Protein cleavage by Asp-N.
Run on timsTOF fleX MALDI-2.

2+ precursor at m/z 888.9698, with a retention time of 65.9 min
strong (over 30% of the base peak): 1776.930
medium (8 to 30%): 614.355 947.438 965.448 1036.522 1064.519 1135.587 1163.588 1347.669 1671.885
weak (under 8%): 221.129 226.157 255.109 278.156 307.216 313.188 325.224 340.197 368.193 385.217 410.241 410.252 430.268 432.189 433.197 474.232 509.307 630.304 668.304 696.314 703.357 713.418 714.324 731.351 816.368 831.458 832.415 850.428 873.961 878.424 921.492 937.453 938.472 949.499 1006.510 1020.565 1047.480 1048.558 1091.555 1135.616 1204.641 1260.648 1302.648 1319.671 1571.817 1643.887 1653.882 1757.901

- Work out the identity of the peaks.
  parent at 1776.930 | b10 at 1163.588 | b15 at 1671.885 | a10 at 1135.587 | a9 at 1036.522 | b12 at 1347.669 | b8 at 965.448 | b9 at 1064.519 | y6 at 614.355 | b8-H2O at 947.438 | a8 at 937.453 | y4 at 430.268 | b6 at 731.351 | a12 at 1319.671 | a6 at 703.357 | a7 at 850.428 | internal-PKV at 325.224 | b5 at 630.304 | y7 at 713.418 | b2-NH3 at 255.109 | internal-PSPKV at 509.307 | b6-NH3 at 714.324 | b7 at 878.424 | internal-PSPK at 410.241 | b3-NH3 at 368.193 | internal-SPK at 313.188 | b15-H2O at 1653.882 | y15 2+ at 831.458 | y15-H2O at 1643.887 | b11 at 1260.648 | b9-NH3 at 1047.480 | b3 at 385.217 | b8-H2O 2+ at 474.232

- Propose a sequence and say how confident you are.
  DRIMNTFSVVPSPKVS - secure, 99%

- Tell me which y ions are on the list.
  y4, y6, y7 and y15.

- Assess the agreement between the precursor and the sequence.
  Against the calculated m/z of 888.9693, the error is +0.6 ppm.

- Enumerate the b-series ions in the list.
  b3, b5, b6, b7, b8, b9, b10, b11, b12 and b15.

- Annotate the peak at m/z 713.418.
  The identity of the m/z 713.418 peak is y7: the last 7 residues (VPSPKVS), charge 1+.